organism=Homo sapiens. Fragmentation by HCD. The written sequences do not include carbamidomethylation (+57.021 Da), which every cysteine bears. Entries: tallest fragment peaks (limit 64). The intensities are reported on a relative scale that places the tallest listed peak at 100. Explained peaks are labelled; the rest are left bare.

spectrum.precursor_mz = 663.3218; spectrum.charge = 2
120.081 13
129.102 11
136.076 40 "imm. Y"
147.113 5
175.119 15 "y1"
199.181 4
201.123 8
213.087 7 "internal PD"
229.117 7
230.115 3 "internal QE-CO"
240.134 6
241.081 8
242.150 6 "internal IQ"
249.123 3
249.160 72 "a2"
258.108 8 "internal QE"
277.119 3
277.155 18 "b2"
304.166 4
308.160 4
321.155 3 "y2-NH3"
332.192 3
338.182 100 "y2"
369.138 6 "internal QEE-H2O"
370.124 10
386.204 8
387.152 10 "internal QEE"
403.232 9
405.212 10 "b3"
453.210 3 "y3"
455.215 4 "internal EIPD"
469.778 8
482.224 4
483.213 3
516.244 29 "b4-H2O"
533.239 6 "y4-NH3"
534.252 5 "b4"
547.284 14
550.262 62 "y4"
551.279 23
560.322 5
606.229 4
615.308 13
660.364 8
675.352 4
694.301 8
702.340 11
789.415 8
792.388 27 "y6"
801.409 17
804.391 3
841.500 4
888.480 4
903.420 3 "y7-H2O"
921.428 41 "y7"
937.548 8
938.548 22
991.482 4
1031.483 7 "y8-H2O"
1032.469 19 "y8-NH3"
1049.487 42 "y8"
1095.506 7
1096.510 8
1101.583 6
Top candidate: YIQEEIPDYR
Est. probability: 99%
Other contenders: none
Precursor error: -0.7 ppm
Bonds covered: 7 of 9
Source protein: Phosphoribosyl pyrophosphate synthase-associated protein 2 (PRPSAP2, O60256)
Protein positions: 172-181
Precursor neutral mass: 1324.629 Da
Order not fixed by the main ion series: Y1-I2, E5-I6